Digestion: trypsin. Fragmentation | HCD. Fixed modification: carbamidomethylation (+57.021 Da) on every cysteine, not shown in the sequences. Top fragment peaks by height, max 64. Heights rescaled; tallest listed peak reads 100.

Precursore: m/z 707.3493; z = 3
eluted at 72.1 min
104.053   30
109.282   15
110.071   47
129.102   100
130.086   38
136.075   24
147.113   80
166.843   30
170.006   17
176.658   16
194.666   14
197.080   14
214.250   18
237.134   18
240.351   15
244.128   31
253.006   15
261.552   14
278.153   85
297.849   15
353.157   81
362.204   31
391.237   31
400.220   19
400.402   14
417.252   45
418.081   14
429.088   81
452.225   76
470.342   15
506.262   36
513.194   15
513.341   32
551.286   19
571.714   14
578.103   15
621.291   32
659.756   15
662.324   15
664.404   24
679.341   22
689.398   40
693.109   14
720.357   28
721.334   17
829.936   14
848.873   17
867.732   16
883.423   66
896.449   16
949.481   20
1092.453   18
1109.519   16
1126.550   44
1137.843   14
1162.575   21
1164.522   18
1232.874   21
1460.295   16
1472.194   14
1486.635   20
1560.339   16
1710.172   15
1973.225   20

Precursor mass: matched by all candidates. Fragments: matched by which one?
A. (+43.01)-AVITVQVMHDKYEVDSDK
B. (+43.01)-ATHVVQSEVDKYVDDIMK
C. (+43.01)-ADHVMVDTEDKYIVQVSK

Candidate B. Ion matches (b and y): 1 for A, 11 for B and 1 for C.

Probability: 0.99
Labelled peaks: 104.053 [immonium M]; 110.071 [immonium H]; 129.102 [y1-H2O+]; 130.086 [y1-NH3+]; 136.075 [immonium Y]; 147.113 [y1+]; 237.134 [internal HV]; 244.128 [internal DK]; 278.153 [y2+]; 353.157 [b3+]; 391.237 [y3+]; 452.225 [b4+]; 506.262 [y4+]; 621.291 [y5+]; 662.324 [b6-NH3+]; 720.357 [y6+]; 883.423 [y7+]; 1109.519 [b10+]; 1126.550 [y9+]